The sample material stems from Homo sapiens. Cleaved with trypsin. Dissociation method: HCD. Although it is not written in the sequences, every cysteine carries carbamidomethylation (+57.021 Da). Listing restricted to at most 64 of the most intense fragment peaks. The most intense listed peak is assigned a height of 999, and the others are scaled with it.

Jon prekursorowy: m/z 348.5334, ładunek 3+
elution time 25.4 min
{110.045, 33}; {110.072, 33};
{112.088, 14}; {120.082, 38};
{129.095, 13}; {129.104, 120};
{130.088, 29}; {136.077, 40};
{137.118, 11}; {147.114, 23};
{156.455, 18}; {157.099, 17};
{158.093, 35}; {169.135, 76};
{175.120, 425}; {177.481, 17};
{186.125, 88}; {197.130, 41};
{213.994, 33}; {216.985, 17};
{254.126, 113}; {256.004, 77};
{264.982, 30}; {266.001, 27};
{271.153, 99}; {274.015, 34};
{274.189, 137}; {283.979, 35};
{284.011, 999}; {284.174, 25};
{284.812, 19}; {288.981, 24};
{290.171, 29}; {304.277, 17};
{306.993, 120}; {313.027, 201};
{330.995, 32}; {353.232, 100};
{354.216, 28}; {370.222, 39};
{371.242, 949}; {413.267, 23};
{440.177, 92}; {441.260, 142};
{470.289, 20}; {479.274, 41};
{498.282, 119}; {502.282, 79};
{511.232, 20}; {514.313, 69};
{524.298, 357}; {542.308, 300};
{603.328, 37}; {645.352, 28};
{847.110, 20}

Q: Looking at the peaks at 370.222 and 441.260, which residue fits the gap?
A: The interval measures 71.038 and matches alanine (A), residue mass 71.037.

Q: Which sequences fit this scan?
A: NRVATMPVR
Probability: 99%

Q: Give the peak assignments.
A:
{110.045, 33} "?"; {110.072, 33} "?";
{112.088, 14} "immonium R-NH3"; {120.082, 38} "?";
{129.095, 13} "?"; {129.104, 120} "?";
{130.088, 29} "?"; {136.077, 40} "?";
{137.118, 11} "?"; {147.114, 23} "?";
{156.455, 18} "?"; {157.099, 17} "?";
{158.093, 35} "y1-NH3"; {169.135, 76} "int(PV-CO)";
{175.120, 425} "y1"; {177.481, 17} "?";
{186.125, 88} "y3 2+"; {197.130, 41} "int(PV)";
{213.994, 33} "?"; {216.985, 17} "?";
{254.126, 113} "b2-NH3"; {256.004, 77} "?";
{264.982, 30} "?"; {266.001, 27} "?";
{271.153, 99} "b2"; {274.015, 34} "?";
{274.189, 137} "y2"; {283.979, 35} "?";
{284.011, 999} "?"; {284.174, 25} "?";
{284.812, 19} "?"; {288.981, 24} "?";
{290.171, 29} "?"; {304.277, 17} "?";
{306.993, 120} "?"; {313.027, 201} "?";
{330.995, 32} "?"; {353.232, 100} "y3-H2O";
{354.216, 28} "y3-NH3"; {370.222, 39} "b3";
{371.242, 949} "y3"; {413.267, 23} "a4";
{440.177, 92} "?"; {441.260, 142} "b4";
{470.289, 20} "?"; {479.274, 41} "?";
{498.282, 119} "?"; {502.282, 79} "y4";
{511.232, 20} "?"; {514.313, 69} "a5";
{524.298, 357} "b5-H2O"; {542.308, 300} "b5";
{603.328, 37} "y5"; {645.352, 28} "?";
{847.110, 20} "?"